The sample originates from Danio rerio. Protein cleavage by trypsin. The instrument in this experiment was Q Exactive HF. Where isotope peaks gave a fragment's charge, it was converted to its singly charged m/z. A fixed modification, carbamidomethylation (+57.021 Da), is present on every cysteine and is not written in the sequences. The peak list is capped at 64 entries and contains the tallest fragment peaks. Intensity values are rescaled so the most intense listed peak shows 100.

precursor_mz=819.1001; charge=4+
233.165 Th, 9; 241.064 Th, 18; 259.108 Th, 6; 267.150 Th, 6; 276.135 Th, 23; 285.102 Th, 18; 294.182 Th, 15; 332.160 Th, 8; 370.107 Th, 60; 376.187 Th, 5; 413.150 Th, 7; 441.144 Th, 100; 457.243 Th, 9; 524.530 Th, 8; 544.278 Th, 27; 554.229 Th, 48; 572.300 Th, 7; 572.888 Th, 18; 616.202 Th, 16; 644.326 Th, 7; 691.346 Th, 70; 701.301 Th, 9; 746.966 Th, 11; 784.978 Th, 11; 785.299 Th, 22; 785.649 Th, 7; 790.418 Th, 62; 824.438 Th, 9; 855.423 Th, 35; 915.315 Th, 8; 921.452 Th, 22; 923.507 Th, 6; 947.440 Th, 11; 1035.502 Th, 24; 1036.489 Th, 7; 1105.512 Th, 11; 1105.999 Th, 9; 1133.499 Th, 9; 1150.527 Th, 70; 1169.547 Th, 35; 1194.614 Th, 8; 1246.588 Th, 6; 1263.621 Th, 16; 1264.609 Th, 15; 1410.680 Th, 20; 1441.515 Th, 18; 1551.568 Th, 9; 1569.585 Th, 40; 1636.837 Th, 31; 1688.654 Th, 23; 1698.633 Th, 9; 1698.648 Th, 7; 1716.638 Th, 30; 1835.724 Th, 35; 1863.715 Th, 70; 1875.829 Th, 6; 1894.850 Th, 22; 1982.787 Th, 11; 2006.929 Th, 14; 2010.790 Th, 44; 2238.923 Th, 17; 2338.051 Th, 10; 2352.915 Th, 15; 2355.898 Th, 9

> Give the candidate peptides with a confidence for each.
1. M[+15.9949]HSEDSPDHHDHQFFFLDNMVFSYFK (0.95)

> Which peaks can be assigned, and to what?
- 294.182: y_2 +FK
- 457.243: y_3 +Y
- 544.278: y_4 +S
- 691.346: y_5 +F
- 790.418: y_6 +V
- 921.452: y_7 +M
- 1035.502: y_8 +N
- 1150.527: y_9 +D
- 1263.621: y_10 +L
- 1410.680: y_11 +F
- 285.102: b_2 +M[+15.9949]H
- 616.202: b_5 +SED
- 915.315: b_8 +SPD
- 1441.515: b_12
- 1569.585: b_13 +Q
- 785.299: b_13^2+
- 1716.638: b_14 +F
- 572.888: b_14^3+
- 1863.715: b_15 +F
- 2010.790: b_16 +F
- 2238.923: b_18 +LD
- 746.966: b_18^3+
- 2352.915: b_19 +N
- 784.978: b_19^3+
- 1133.499: y_9-NH3
- 1246.588: y_10-NH3
- 1551.568: b_13-H2O
- 1698.633: b_14-H2O
- 1688.654: a_14
- 1835.724: a_15
- 1982.787: a_16
- 276.135: int QF
- 376.187: int FLD

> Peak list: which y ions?
y2, y3, y4, y5, y6, y7, y8, y9, y10 and y11.